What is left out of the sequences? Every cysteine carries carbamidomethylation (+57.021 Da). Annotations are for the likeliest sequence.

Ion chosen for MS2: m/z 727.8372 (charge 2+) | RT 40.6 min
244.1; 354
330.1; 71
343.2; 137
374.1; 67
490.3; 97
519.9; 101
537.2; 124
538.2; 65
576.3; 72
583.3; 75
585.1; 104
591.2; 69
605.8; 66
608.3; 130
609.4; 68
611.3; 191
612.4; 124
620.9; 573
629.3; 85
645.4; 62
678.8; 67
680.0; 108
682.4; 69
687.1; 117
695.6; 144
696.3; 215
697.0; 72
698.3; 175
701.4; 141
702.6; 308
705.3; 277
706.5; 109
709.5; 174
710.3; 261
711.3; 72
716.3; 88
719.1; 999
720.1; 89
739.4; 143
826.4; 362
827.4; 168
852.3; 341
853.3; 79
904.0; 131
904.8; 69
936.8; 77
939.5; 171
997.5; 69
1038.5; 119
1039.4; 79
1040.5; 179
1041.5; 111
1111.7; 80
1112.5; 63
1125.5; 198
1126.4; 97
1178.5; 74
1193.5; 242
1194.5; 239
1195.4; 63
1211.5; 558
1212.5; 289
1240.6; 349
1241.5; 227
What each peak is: y2 = 244.1 | b3 = 330.1 | y3 = 343.2 | y4 = 490.3 | y8²⁺ = 519.9 | b5-H2O = 585.1 | y5 = 591.2 | y10²⁺ = 620.9 | y6 = 705.3 | y6+i = 706.5 | p-H2O²⁺ = 719.1 | y7 = 852.3 | y7+i = 853.3 | y8 = 1038.5 | y8+i = 1039.4 | y9 = 1125.5 | y9+i = 1126.4 | b10-H2O = 1193.5 | b10 = 1211.5 | b10+i = 1212.5 | y10 = 1240.6 | y10+i = 1241.5
Putative IDs: {"TIDSWM[Oxidation]NTM[Oxidation]VPK": "99%"}
PTMs: oxidation on M6 and oxidation on M9
Elemental formula: C62H99N15O21S2
Calculated monoisotopic mass: 1453.6581 Da
Mass error: +1.2 ppm
Cleavages seen: 9 of 11
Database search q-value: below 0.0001
Neutral mass: 1453.660 Da
Order not shown by the fragments: T1-I2, P11-K12

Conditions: Sample species: Mus musculus. The protein sample was treated with trypsin for digestion. The instrument in this experiment was Orbitrap Fusion Lumos; ions were fragmented by CID. Fragments were measured at unit resolution, so match them within 0.5 m/z.